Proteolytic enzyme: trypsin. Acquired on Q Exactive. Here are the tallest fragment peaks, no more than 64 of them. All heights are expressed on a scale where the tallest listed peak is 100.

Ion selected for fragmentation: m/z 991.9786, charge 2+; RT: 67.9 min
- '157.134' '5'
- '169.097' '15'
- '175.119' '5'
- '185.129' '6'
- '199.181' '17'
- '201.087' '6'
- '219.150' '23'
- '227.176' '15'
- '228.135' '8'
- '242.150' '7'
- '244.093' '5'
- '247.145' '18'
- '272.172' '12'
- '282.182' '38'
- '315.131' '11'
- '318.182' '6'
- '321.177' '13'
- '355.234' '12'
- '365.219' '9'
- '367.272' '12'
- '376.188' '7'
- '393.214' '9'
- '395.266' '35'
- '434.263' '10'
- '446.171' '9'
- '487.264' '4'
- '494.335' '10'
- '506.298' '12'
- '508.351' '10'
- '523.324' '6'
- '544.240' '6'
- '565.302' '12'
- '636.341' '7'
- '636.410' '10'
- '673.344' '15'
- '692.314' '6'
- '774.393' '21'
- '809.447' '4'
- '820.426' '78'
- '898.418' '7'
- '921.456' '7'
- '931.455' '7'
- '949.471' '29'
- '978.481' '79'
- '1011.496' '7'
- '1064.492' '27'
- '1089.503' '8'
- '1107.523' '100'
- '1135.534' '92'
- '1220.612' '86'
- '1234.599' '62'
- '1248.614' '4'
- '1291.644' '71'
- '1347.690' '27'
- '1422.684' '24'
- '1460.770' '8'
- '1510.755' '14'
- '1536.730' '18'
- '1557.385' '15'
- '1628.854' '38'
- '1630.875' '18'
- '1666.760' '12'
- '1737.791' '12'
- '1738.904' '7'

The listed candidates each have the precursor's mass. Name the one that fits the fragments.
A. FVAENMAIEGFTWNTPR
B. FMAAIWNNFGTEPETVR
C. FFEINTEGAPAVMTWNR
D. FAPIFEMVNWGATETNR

FVAENMAIEGFTWNTPR, listed as A.

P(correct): 99%
Assigned peaks: 175.119 is y1, 219.150 is a2, 247.145 is b2, 272.172 is y2, 315.131 is int. AEN, 318.182 is b3, 446.171 is int. AENM, 487.264 is y4, 544.240 is b5-NH3, 673.344 is y5, 692.314 is b6, 774.393 is y6, 921.456 is y7, 978.481 is y8, 1107.523 is y9, 1220.612 is y10, 1291.644 is y11, 1422.684 is y12, 1536.730 is y13
Probable second peptide in the scan: ILQPALLVADEPSAMLSSK (2+, m/z 992.05): 227.176 is b2, 321.177 is y3, 355.234 is b3, 434.263 is y4, 523.324 is b5, 565.302 is y5, 636.341 is y6, 636.410 is b6, 820.426 is y8, 949.471 is y9, 1064.492 is y10, 1135.534 is y11, 1234.599 is y12, 1347.690 is y13, 1460.770 is y14, 1628.854 is y16